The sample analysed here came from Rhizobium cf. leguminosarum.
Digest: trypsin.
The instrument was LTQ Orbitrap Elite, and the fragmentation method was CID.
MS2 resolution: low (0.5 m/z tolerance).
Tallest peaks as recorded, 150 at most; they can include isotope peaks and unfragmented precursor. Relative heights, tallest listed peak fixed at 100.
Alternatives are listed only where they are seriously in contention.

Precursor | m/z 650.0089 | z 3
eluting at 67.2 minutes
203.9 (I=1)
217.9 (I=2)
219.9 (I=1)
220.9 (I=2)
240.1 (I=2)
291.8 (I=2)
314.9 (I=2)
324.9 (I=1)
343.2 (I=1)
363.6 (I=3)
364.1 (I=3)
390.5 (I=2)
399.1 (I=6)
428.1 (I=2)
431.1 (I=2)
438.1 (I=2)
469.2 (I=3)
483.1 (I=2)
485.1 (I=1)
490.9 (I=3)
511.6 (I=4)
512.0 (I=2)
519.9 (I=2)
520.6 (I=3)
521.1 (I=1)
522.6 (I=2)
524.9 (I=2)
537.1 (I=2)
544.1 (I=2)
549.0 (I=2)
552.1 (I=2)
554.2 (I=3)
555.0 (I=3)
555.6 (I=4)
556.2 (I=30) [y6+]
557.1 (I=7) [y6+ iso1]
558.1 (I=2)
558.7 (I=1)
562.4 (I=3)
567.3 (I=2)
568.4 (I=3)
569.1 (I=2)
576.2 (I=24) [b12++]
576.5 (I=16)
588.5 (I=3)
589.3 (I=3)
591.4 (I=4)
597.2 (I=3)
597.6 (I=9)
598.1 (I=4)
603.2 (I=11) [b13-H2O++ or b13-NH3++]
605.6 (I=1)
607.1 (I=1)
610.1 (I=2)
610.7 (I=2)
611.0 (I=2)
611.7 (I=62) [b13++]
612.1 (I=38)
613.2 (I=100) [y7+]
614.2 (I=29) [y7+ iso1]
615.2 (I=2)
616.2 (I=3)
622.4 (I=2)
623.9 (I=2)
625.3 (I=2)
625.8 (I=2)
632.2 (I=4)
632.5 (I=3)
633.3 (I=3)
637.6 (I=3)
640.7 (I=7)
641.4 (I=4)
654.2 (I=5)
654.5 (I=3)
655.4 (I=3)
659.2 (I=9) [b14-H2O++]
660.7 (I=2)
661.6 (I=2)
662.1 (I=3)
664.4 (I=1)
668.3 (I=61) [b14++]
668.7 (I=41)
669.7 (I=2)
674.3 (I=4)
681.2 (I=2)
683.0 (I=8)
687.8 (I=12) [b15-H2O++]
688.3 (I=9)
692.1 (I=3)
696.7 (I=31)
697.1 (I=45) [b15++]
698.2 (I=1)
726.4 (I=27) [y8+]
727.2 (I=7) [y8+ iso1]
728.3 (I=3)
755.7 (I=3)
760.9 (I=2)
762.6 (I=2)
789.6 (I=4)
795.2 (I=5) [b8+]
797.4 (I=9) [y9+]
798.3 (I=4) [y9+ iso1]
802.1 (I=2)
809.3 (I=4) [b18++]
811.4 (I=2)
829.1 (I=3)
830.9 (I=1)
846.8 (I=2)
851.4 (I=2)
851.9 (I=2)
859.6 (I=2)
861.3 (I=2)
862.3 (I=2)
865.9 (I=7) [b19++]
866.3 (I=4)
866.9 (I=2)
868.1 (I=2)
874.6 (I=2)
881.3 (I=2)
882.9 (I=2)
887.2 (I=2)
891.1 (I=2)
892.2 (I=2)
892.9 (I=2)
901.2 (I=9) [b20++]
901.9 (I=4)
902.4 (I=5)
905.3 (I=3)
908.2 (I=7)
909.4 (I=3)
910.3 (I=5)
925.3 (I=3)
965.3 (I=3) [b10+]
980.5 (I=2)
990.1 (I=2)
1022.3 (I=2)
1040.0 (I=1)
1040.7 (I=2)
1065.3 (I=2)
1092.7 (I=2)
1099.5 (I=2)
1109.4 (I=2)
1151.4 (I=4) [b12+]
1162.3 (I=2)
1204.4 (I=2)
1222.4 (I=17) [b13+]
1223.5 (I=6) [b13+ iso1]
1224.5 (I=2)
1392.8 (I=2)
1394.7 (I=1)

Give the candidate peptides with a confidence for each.
  DLSGHVADIGGEAIGPAGLAK (firm, 99%)

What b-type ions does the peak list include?
b8, b10, b12, b13, b14, b15, b18, b19 and b20.

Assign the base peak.
Assignment for m/z 613.2: y7+, i.e. the last 7 residues (GPAGLAK), charge 1+.

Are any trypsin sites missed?
No site was missed.

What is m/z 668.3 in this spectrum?
The identity of the m/z 668.3 peak is b14++: the first 14 residues (DLSGHVADIGGEAI), charge 2+.